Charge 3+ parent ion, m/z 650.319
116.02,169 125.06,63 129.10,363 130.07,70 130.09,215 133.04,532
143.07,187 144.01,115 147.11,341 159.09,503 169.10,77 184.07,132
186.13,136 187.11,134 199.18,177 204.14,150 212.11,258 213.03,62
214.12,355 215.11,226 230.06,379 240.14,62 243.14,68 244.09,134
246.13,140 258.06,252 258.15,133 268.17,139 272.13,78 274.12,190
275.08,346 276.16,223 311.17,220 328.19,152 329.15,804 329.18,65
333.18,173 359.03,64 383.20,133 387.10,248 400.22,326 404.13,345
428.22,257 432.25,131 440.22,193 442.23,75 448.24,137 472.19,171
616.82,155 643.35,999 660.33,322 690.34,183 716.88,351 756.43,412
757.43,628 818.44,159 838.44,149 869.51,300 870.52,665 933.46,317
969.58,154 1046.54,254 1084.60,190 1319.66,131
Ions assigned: 129.10 -> y1-H2O | 130.07 -> y2-NH3++ | 130.09 -> y1-NH3 | 133.04 -> a1 | 147.11 -> y1 | 159.09 -> immonium W | 258.06 -> b2-NH3 | 258.15 -> y2-H2O | 275.08 -> b2 | 276.16 -> y2 | 329.18 -> y3-H2O | 387.10 -> b3-NH3 | 404.13 -> b3 | 448.24 -> y4 | 616.82 -> y10++ | 660.33 -> y11++ | 690.34 -> y6 | 716.88 -> y12++ | 818.44 -> y7 | 933.46 -> y8 | 1046.54 -> y9 | 1319.66 -> y11
ID: C[Carbamidomethyl]NEIISWLDKNQTAEK - 0.99
Chemical formula: C83H133N23O29S; Calculated mass: 1947.9360 Da; Matched intensity: 37%; Bonds covered: 12 of 15; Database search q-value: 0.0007; Taxon: Mus musculus; Measured neutral mass: 1947.935 Da; Residues whose order the peaks leave open: C1-N2, N11-Q12, T13-A14

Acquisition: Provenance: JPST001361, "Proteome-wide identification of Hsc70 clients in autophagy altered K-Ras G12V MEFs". The sample derives from Mus musculus. Experimental condition: strain: mouse embryonic fibroblasts, K-Ras G12V; material: cells; extract: Hsc70 co-immunoprecipitation. Enzymatic digestion was performed using trypsin. Data were collected on Q Exactive.